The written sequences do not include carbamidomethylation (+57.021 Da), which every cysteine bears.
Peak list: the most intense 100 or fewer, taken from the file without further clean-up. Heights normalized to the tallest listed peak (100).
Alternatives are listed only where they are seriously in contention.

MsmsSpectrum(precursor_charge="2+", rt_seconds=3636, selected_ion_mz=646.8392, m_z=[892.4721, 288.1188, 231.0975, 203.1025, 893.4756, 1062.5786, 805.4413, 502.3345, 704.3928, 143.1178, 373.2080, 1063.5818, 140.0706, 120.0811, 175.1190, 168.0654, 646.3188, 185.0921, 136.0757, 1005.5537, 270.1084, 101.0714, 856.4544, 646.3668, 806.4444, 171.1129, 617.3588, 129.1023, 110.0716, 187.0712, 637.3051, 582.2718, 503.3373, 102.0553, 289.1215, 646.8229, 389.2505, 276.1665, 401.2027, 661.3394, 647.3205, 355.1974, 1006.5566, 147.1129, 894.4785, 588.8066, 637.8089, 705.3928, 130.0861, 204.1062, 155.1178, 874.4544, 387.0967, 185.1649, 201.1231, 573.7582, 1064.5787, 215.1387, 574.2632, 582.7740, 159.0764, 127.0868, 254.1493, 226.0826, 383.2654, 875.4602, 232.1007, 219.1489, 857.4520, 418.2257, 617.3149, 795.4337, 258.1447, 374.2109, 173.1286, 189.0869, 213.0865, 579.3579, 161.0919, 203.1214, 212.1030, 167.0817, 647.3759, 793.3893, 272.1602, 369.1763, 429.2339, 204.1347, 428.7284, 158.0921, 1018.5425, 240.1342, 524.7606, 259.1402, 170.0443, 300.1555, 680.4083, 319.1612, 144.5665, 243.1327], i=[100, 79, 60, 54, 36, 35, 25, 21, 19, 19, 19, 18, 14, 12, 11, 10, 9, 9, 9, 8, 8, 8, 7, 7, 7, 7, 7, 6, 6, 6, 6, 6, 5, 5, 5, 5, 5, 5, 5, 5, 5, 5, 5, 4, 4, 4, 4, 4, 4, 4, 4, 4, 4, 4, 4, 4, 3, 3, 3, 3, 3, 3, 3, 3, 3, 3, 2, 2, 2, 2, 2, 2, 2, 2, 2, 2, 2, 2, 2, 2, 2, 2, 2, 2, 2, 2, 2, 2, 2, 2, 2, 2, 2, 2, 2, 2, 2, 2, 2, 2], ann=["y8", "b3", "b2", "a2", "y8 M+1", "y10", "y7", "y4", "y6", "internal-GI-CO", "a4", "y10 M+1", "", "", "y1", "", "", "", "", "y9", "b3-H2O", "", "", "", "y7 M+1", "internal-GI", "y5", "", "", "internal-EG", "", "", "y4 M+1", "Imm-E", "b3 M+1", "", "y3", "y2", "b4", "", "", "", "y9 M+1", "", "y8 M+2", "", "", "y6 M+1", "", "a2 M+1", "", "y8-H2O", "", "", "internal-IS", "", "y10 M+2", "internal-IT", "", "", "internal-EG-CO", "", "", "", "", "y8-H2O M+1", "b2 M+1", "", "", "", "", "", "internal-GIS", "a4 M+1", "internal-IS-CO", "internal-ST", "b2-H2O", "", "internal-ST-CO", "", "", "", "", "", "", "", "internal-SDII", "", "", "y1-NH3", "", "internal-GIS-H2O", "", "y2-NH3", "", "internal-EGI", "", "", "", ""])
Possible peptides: {"TEGISTSDIITR": 0.95}
PTMs: none | Formula: C53H93N15O22 | Calculated mass: 1291.6620 Da | Matched intensity: 74% | Bond coverage: 10 of 11 | Residues whose order the peaks leave open: T1-E2

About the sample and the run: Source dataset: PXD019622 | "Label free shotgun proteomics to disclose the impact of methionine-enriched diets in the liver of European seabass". The specimen is from Dicentrarchus labrax. Conditions of this sample: material: liver; time: 85 days of feeding. Digestion: trypsin. The spectra were recorded on Q Exactive.